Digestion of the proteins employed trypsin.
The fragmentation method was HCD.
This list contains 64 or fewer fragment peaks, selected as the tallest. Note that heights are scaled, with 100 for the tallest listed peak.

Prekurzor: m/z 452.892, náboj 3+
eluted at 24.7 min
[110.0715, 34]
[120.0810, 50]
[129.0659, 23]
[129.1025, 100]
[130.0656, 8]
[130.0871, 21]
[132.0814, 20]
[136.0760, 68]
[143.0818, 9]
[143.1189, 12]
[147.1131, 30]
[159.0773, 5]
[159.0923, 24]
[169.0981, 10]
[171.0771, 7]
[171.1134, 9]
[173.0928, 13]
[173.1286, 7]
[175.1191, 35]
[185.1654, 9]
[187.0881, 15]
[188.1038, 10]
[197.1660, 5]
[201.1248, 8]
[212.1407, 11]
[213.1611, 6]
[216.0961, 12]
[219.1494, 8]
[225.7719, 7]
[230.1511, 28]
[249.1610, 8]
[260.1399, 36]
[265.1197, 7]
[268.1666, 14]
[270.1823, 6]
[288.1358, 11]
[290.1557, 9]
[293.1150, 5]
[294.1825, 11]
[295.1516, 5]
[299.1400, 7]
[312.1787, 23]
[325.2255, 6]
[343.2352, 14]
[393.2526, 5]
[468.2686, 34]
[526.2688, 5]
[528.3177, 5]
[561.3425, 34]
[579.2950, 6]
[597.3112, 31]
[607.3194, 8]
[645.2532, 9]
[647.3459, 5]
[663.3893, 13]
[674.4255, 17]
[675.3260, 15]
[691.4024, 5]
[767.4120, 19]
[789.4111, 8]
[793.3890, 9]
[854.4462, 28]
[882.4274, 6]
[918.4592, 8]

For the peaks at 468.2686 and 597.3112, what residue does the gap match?
The residue mass of glutamate (E) is 129.0426, which matches the gap of 129.0426.

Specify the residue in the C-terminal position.
Arginine, symbol R.

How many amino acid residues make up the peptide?
Residues: 12.

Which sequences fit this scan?
TWNTSGIEGVHR [very high]

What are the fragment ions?
175.1191: y1; 312.1787: y2; 468.2686: y4; 597.3112: y5; 767.4120: y7; 854.4462: y8; 288.1358: b2; 295.1516: y2-17; 579.2950: y5-18; 290.1557: y5-18^2; 526.2688: y10-18^2; 260.1399: a2; 110.0715: Imm-H; 159.0923: Imm-W
Apparently also in the isolation window: TKIPAVFK/2 at m/z 452.29, with 147.1131: y1; 230.1511: b2; 294.1825: y2; 343.2352: b3; 393.2526: y3; 561.3425: y5; 674.4255: y6